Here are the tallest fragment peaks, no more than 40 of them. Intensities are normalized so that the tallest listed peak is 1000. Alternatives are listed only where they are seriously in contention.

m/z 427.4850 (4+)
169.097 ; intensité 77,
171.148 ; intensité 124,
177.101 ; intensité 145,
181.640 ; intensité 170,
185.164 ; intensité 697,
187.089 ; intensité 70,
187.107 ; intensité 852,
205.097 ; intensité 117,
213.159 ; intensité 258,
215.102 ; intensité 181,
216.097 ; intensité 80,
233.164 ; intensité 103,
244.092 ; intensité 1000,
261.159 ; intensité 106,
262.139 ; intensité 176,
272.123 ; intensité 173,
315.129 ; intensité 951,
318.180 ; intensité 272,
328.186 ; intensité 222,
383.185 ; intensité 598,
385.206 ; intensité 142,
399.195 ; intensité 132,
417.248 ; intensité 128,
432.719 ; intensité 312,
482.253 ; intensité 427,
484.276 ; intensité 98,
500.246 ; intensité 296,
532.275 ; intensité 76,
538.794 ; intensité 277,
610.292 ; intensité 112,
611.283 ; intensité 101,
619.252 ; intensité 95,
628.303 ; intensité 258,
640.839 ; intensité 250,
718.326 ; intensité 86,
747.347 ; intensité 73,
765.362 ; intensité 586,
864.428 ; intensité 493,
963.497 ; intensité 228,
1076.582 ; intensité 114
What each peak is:
* 177.101 = int GF-CO
* 185.164 = a2+
* 187.107 = int VD-CO
* 205.097 = int GF
* 213.159 = b2+
* 215.102 = int VD
* 233.164 = int FL-CO
* 261.159 = int FL
* 262.139 = y2+
* 272.123 = int DVG
* 318.180 = int GFL
* 328.186 = b3+
* 383.185 = y6++
* 399.195 = y3+
* 417.248 = int VGFL
* 432.719 = y7++
* 482.253 = y8++
* 484.276 = b5+
* 500.246 = y4+
* 538.794 = y9++
* 610.292 = y5-H2O+
* 628.303 = y5+
* 640.839 = y11++
* 747.347 = y6-H2O+
* 765.362 = y6+
* 864.428 = y7+
* 963.497 = y8+
* 1076.582 = y9+
Top hit: LVDVGFLVVHQTHDK (very strong)
Monoisotopic mass: 1705.9152 Da | Error: -2.5 ppm | Share of listed intensity explained: 72% | From protein: Phosphatidylinositol-3-phosphatase SAC1 (SAC1, P32368) | Species: Saccharomyces cerevisiae | Order not fixed by the main ion series: L1-V2, D14-K15

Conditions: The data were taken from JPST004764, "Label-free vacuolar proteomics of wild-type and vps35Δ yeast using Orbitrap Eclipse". Sample from Saccharomyces cerevisiae. Conditions of this sample: strain: BY4741; material: isolated vacuoles; genotype: vps35 deletion; time: stationary phase. The digest was prepared with trypsin. Tandem mass spectra were obtained on Orbitrap Eclipse by means of HCD fragmentation.